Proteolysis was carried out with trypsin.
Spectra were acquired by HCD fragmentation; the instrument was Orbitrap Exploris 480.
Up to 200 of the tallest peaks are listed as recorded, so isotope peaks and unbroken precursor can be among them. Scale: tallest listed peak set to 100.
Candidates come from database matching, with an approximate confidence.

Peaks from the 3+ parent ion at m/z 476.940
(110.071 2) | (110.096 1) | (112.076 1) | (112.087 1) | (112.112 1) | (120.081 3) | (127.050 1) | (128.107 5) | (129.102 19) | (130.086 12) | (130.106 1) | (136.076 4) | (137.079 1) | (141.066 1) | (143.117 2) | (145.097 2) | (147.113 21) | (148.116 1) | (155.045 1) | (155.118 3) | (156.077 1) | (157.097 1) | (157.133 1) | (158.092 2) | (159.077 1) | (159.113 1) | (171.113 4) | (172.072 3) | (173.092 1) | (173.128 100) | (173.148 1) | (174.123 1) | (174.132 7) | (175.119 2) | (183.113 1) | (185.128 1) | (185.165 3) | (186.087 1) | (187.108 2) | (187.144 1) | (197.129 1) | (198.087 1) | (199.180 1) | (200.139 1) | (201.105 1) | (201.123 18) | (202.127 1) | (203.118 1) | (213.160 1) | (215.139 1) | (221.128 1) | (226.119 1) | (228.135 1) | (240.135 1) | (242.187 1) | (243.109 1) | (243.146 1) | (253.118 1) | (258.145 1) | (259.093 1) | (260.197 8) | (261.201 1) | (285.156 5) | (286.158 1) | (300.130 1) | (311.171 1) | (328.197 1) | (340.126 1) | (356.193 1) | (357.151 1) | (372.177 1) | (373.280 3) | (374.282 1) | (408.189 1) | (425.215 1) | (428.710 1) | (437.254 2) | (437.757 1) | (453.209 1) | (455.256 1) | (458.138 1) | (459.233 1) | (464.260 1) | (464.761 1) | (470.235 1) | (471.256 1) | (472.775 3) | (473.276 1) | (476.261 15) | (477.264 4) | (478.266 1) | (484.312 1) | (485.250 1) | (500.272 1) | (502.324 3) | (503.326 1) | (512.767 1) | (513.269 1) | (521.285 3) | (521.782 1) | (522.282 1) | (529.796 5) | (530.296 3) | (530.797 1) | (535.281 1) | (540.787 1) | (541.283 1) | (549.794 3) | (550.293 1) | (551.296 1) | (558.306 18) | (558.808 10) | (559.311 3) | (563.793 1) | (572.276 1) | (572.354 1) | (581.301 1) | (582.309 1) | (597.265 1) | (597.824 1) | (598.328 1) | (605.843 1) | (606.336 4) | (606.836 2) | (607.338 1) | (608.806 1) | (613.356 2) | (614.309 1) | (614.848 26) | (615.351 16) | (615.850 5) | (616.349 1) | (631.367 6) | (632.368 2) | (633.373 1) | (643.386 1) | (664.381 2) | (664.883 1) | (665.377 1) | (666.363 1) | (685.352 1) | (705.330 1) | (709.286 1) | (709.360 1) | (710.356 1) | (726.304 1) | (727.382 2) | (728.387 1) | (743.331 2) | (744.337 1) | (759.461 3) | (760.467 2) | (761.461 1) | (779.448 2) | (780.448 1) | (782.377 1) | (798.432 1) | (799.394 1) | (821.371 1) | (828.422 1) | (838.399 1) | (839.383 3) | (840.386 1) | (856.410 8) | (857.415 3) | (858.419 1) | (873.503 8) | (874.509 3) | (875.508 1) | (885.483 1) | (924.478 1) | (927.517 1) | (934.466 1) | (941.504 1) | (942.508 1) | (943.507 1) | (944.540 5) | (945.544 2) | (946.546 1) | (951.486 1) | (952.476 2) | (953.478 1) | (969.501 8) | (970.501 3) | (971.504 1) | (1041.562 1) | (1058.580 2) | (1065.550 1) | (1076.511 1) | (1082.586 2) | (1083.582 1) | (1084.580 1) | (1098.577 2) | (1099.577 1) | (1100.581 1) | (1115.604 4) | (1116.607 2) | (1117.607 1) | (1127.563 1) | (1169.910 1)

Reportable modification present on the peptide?
No modification to report.

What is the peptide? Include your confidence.
TVLGNANKEELLK
P(correct): 99%

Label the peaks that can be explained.
y1-H2O+	129.102
y1-NH3+	130.086
y1-H2O+ isotope	130.106
internal LG-CO	143.117
y1+	147.113
y1+ isotope	148.116
internal NA-CO	158.092
internal LG	171.113
internal GN	172.072
a2+	173.128
a2+ isotope	174.132
b2-H2O+	183.113
internal VL-CO	185.165
internal NA	186.087
y3++	187.144
b2+	201.123
b2+ isotope	202.127
internal VL	213.160
internal KE-H2O	240.135
y2-H2O+	242.187
internal GNA	243.109
internal NK	243.146
internal KE	258.145
internal EE	259.093
y2+	260.197
y2+ isotope	261.201
internal LGN	285.156
internal LGN isotope	286.158
internal NAN	300.130
internal LGNA	356.193
internal GNAN	357.151
internal EEL	372.177
y3+	373.280
y3+ isotope	374.282
y7++	437.254
y7++ isotope	437.757
y8-NH3++	464.260
y8-NH3++ isotope	464.761
y8++	472.775
y8++ isotope	473.276
y4-H2O+	484.312
internal KEEL	500.272
y4+	502.324
y4+ isotope	503.326
y9-NH3++	521.285
y9-NH3++ isotope	521.782
y9-NH3++ 2nd isotope	522.282
y9++	529.796
y9++ isotope	530.296
y9++ 2nd isotope	530.797
y10-NH3++	549.794
y10-NH3++ isotope	550.293
y10++	558.306
y10++ isotope	558.808
y10++ 2nd isotope	559.311
y11-H2O++	605.843
y11-NH3++	606.336
y11-NH3++ isotope	606.836
y11-NH3++ 2nd isotope	607.338
y5-H2O+	613.356
y11++	614.848
y11++ isotope	615.351
y11++ 2nd isotope	615.850
y11++ 3rd isotope	616.349
y5+	631.367
y5+ isotope	632.368
y5+ 2nd isotope	633.373
y12++	664.381
y12++ isotope	664.883
y6+	759.461
y6+ isotope	760.467
y7+	873.503
y7+ isotope	874.509
y7+ 2nd isotope	875.508
y8-NH3+	927.517
y8+	944.540
y8+ isotope	945.544
y8+ 2nd isotope	946.546
y9-NH3+	1041.562
y9+	1058.580
y10-NH3+	1098.577
y10-NH3+ isotope	1099.577
y10-NH3+ 2nd isotope	1100.581
y10+	1115.604
y10+ isotope	1116.607
y10+ 2nd isotope	1117.607

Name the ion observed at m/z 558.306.
The ion y10++ gives the peak at m/z 558.306; it corresponds to the last 10 residues (GNANKEELLK), charge 2+.